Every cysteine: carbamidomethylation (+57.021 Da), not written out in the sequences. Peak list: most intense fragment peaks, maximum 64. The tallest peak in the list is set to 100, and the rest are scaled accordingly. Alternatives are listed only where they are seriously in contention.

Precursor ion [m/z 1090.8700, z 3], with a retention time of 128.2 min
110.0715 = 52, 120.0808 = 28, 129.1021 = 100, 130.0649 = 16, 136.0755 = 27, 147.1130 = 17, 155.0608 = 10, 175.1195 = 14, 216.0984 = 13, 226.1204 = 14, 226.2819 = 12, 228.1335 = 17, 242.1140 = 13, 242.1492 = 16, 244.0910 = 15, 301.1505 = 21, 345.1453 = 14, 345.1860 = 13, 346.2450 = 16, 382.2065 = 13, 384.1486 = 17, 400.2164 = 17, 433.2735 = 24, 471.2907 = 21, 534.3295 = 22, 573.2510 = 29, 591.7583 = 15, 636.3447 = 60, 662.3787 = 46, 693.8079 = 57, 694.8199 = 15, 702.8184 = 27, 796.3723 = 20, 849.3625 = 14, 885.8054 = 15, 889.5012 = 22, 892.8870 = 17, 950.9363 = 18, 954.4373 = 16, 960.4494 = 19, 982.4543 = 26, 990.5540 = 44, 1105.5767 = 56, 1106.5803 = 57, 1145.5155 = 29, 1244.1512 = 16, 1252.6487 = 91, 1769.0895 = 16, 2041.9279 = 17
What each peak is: {"immonium H": 110.0715, "immonium F": 120.0808, "y_1-18": 129.1021, "immonium Y": 136.0755, "y_1": 147.1130, "internal-TN": 216.0984, "internal-NI": 228.1335, "internal-LQ": 242.1492, "internal-QD": 244.0910, "b_3": 301.1505, "y_3": 346.2450, "b_4-18": 382.2065, "b_4": 400.2164, "y_4": 433.2735, "y_5": 534.3295, "b_6": 636.3447, "y_6": 662.3787, "b_12-18^2": 693.8079, "b_12^2": 702.8184, "b_7": 796.3723, "y_8": 889.5012, "b_17-18^2": 950.9363, "b_8": 982.4543, "y_9": 990.5540, "y_10": 1105.5767, "y_10 13C": 1106.5803, "b_9": 1145.5155, "y_11": 1252.6487}
Plausible peptides: {"KGDVVHCWYTGTLQDGTVFDTNIQTSAKK isolated at M+1": "90%"}
Formula: C143H221N39O47S; Monoisotopic mass: 3268.5823 Da; Intensity explained: 74%; Protein match: Peptidyl-prolyl cis-trans isomerase FKBP3 (FKBP3, Q00688); Taxon: Homo sapiens; Residues whose order the peaks leave open: K1-D3, V5-H6, T10-T12, L13-V18, N22-I23, A27-K28

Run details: Organism(s): Homo sapiens. Sample conditions: material: fibroblast cells; treatment: interleukin 1-beta; extract: nuclear protein fraction; method: data-dependent LC-MS/MS, Q Exactive, label-free. The digest was prepared with trypsin. Frag. method: HCD.